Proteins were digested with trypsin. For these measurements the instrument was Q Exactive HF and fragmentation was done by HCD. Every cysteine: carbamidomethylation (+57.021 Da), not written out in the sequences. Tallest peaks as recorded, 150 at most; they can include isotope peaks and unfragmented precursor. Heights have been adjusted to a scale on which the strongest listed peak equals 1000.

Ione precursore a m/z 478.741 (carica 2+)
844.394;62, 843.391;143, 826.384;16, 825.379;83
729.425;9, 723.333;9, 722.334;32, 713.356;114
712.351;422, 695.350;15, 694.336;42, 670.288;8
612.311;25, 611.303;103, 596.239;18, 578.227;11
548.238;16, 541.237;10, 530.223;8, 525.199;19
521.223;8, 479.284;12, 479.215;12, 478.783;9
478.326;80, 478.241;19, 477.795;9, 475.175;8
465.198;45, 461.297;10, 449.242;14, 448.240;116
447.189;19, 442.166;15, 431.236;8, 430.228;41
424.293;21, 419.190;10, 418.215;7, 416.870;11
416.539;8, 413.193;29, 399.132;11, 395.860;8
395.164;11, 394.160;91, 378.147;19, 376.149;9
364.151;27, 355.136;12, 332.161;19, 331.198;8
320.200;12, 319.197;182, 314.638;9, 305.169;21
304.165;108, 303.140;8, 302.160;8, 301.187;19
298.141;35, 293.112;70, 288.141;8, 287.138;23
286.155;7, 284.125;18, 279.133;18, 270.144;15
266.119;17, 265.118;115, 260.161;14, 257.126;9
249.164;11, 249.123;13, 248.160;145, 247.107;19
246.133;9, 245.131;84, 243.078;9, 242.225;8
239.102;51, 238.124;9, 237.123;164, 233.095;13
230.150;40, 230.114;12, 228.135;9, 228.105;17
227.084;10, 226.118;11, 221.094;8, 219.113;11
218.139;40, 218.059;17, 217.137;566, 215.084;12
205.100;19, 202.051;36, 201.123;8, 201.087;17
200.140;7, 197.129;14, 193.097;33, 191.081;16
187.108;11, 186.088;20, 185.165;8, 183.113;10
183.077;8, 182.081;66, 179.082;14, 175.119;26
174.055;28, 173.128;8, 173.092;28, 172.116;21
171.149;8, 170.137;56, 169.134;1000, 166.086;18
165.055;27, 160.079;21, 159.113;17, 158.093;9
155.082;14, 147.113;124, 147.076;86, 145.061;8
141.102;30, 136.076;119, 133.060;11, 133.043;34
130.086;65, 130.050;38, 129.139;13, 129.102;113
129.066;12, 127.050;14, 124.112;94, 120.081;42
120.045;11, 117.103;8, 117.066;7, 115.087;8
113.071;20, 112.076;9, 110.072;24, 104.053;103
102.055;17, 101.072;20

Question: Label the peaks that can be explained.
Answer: [(147.11, "y_1 +K"), (248.16, "y_2 +T"), (319.20, "y_3 +A"), (448.24, "y_4 +E"), (611.30, "y_5 +Y"), (712.35, "y_6 +T"), (843.39, "y_7 +M"), (245.13, "b_2 +LM"), (129.10, "y_1-18"), (130.09, "y_1-17"), (230.15, "y_2-18"), (301.19, "y_3-18"), (430.23, "y_4-18"), (694.34, "y_6-18"), (825.38, "y_7-18"), (413.19, "y_7-18^2"), (217.14, "a_2"), (155.08, "internal-AT-18"), (173.09, "internal-AT"), (183.08, "internal-EA-18"), (201.09, "internal-EA"), (205.10, "internal-MT-28"), (215.08, "internal-MT-18"), (233.10, "internal-MT"), (237.12, "internal-TY-28"), (247.11, "internal-TY-18"), (265.12, "internal-TY"), (293.11, "internal-YE"), (364.15, "internal-YEA"), (376.15, "internal-TYE-18"), (394.16, "internal-TYE"), (465.20, "internal-TYEA"), (525.20, "internal-MTYE"), (102.06, "immonium E"), (104.05, "immonium M"), (136.08, "immonium Y"), (218.14, "a_2 isotope"), (238.12, "internal-TY-28 isotope"), (246.13, "b_2 isotope"), (249.16, "y_2 isotope"), (266.12, "internal-TY isotope"), (320.20, "y_3 isotope"), (395.16, "internal-TYE isotope"), (431.24, "y_4-18 isotope"), (449.24, "y_4 isotope"), (612.31, "y_5 isotope"), (713.36, "y_6 isotope"), (826.38, "y_7-18 isotope"), (844.39, "y_7 isotope")]

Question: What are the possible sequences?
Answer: LMTYEATK - 99%